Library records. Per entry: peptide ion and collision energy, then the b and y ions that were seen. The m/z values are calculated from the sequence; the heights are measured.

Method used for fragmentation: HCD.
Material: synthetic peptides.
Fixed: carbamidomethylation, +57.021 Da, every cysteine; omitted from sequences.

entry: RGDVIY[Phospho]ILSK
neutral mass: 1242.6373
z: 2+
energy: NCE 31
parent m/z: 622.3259
m/z  I  Ion
147.113  45  y1
214.130  8  b2
234.145  100  y2
329.157  26  b3
347.229  29  y3
392.673  45  b6++
428.225  10  b4
449.215  6  b7++
460.313  9  y4
505.757  3  b8++
541.309  33  b5
549.273  9  b9++
703.343  8  y5
784.339  64  b6
816.427  5  y6
897.423  82  b7
915.495  15  y7
1010.507  93  b8
1030.522  5  y8
1087.543  3  y9
1097.539  17  b9

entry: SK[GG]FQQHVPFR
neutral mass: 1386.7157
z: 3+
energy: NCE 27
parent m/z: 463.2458
m/z  I  Ion
175.119  6  y1
210.124  2  y3++
322.187  1  y2
328.187  6  y5++
330.177  8  b2
392.217  3  y6++
419.240  95  y3
435.714  17  b6++
456.246  6  y7++
477.246  4  b3
485.249  6  b7++
518.309  24  y4
529.780  100  y8++
605.304  2  b4
650.849  5  y9++
655.367  15  y5
733.363  5  b5
783.426  11  y6
870.422  4  b6
911.485  2  y7

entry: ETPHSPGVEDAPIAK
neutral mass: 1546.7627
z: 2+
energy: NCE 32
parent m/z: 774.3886
m/z  I  Ion
147.113  17  y1
218.150  31  y2
231.098  4  b2
428.287  42  y4
465.209  15  b4
499.324  37  y5
525.230  4  b10++
542.288  3  y11++
552.241  23  b5
560.749  8  b11++
609.275  5  b12++
610.817  15  y12++
614.351  7  y6
659.344  54  y13++
709.867  4  y14++
743.393  10  y7
805.384  2  b8
842.462  2  y8
899.483  9  y9
996.536  100  y10
1049.453  6  b10
1083.568  49  y11
1120.491  11  b11
1220.627  8  y12
1317.680  5  y13
1330.627  3  b13

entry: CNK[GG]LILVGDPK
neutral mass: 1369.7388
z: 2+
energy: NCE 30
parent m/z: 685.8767
m/z  I  Ion
147.113  7  y1
244.166  100  y2
275.081  6  b2
359.193  3  y3
416.214  18  y4
515.282  14  y5
517.219  16  b3
548.840  3  y9++
564.298  2  b9++
605.861  2  y10++
628.366  31  y6
630.303  12  b4
741.451  24  y7
743.387  15  b5
854.535  30  y8
856.471  7  b6
955.539  15  b7
1096.672  8  y9
1127.588  7  b9

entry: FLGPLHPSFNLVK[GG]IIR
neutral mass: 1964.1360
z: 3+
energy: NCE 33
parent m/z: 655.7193
m/z  I  Ion
175.119  24  y1
261.160  36  b2
288.203  13  y2
318.181  6  b3
371.750  5  y5++
401.287  16  y3
555.790  7  b10++
643.425  57  y4
650.890  12  y10++
665.377  14  b6
719.420  21  y11++
742.493  37  y5
824.488  12  y13++
852.999  81  y14++
855.577  11  y6
909.541  20  y15++
969.620  9  y7
1110.573  15  b10
1203.721  9  y9
1300.774  100  y10

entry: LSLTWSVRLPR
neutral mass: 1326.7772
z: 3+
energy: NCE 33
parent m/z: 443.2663
m/z  I  Ion
175.119  4  y1
201.123  9  b2
272.172  3  y2
364.232  2  y6++
385.256  2  y3
457.272  10  y7++
507.796  31  y8++
564.338  56  y9++
607.854  100  y10++
727.457  1  y6